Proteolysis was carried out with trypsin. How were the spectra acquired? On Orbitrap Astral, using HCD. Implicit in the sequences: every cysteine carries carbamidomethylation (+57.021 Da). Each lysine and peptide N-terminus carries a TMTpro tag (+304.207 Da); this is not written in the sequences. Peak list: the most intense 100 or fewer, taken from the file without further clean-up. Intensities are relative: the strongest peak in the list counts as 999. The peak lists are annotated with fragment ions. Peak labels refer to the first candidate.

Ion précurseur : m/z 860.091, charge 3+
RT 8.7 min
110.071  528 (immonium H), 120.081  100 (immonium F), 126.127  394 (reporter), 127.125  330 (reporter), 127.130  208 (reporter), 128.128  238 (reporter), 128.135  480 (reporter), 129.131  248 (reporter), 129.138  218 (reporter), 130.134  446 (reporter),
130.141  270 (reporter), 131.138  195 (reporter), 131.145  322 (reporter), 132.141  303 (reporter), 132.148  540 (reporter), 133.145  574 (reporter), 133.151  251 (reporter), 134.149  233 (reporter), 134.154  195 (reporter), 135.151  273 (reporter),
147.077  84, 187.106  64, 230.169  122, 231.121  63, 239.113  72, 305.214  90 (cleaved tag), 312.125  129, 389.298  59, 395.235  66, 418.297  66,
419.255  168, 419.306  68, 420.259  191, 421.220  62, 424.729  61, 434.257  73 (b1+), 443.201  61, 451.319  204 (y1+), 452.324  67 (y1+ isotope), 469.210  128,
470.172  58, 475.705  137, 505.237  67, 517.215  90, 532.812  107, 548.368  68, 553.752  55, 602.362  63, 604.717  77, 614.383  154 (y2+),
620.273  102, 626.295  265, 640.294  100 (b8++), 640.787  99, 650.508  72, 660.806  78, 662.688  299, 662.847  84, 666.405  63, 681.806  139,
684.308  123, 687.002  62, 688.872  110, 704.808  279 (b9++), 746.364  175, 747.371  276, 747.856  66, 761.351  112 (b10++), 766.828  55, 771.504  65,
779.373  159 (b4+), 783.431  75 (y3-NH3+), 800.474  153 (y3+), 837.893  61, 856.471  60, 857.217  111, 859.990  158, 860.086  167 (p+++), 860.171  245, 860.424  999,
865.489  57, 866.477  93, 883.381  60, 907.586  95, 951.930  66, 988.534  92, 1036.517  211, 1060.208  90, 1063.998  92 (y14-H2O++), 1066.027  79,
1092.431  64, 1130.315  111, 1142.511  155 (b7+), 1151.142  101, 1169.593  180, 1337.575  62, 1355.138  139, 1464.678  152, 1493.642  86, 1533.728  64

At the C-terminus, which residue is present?
That is lysine (K).

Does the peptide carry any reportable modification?
Yes. Reportable: deamidation on N2.

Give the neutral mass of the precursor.
2577.251 Da, i.e. (m/z − 1.00728) × 3.

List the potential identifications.
EN(deam)TEFTDHELQEWYK
Chance of being right: 95%